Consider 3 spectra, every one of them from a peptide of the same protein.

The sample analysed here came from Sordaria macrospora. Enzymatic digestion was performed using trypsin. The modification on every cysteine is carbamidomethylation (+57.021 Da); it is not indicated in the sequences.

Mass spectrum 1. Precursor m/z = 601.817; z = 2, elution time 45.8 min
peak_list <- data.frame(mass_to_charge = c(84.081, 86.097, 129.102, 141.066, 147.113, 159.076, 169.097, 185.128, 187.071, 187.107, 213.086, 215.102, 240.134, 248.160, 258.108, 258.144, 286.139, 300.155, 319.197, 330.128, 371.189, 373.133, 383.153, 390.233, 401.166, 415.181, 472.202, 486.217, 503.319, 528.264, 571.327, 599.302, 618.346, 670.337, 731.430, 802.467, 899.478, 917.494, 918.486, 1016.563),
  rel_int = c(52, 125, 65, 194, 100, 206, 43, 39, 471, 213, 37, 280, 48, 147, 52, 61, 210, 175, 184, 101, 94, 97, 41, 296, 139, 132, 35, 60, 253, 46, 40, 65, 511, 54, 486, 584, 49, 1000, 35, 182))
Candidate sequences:
* ADVDALDIAATK [0.99]
Fragment annotation: 147.113: y1, 248.160: y2, 319.197: y3, 390.233: y4, 503.319: y5, 618.346: y6, 731.430: y7, 802.467: y8, 917.494: y9, 1016.563: y10, 187.071: b2, 286.139: b3, 401.166: b4, 472.202: b5, 129.102: y1-18, 899.478: y9-18, 383.153: b4-18, 159.076: a2, 258.144: a3, 185.128: int. AL, 187.107: int. DV-28, 215.102: int. DV, 300.155: int. DAL, 330.128: int. DVD, 371.189: int. DIAA, 415.181: int. DALD, 84.081: imm. K-17, 86.097: imm. L/I

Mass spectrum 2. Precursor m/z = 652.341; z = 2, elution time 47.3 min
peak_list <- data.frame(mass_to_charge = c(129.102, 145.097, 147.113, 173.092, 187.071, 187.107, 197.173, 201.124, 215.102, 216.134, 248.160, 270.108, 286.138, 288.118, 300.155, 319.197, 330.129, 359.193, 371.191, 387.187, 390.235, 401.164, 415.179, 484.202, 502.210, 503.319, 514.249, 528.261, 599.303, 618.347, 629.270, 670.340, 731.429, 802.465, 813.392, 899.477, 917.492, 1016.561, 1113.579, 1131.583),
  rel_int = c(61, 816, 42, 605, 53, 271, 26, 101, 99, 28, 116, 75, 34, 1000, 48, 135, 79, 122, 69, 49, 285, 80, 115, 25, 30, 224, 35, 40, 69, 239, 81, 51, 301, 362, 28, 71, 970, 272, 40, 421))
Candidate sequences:
* TADVDALDIAATK [0.99]
Fragment annotation: 147.113: y1, 248.160: y2, 319.197: y3, 390.235: y4, 503.319: y5, 618.347: y6, 731.429: y7, 802.465: y8, 917.492: y9, 1016.561: y10, 1131.583: y11, 173.092: b2, 288.118: b3, 387.187: b4, 502.210: b5, 129.102: y1-18, 899.477: y9-18, 1113.579: y11-18, 270.108: b3-18, 484.202: b5-18, 145.097: a2, 359.193: a4, 187.071: int. AD, 187.107: int. DV-28, 215.102: int. DV, 286.138: int. ADV, 300.155: int. DAL, 330.129: int. DVD, 371.191: int. DIAA, 401.164: int. ADVD, 415.179: int. DALD

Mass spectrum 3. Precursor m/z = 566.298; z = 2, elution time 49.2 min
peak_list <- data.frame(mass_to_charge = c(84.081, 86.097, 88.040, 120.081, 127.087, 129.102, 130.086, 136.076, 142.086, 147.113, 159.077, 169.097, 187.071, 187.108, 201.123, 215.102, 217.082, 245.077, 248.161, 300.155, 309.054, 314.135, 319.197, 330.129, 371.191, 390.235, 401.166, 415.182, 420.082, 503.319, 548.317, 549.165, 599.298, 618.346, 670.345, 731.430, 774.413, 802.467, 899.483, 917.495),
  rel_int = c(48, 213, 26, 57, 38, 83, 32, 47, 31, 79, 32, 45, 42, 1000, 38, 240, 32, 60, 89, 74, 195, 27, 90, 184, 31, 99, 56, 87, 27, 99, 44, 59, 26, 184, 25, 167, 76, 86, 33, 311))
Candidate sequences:
* DVDALDIAATK [0.99]
Fragment annotation: 147.113: y1, 248.161: y2, 319.197: y3, 390.235: y4, 503.319: y5, 618.346: y6, 731.430: y7, 802.467: y8, 917.495: y9, 215.102: b2, 330.129: b3, 401.166: b4, 129.102: y1-18, 130.086: y1-17, 899.483: y9-18, 88.040: a1, 187.108: a2, 159.077: int. DA-28, 187.071: int. DA, 300.155: int. DAL, 371.191: int. DIAA, 415.182: int. DALD, 84.081: imm. K-17, 86.097: imm. L/I

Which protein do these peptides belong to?
Large ribosomal subunit protein uL23 N-terminal domain-containing protein (SMACR_07091, A0A8S8ZJ41).

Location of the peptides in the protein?
TADVDALDIAATK (140-152), ADVDALDIAATK (141-152), DVDALDIAATK (142-152).

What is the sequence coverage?
They cover 13 of 156 residues (8%).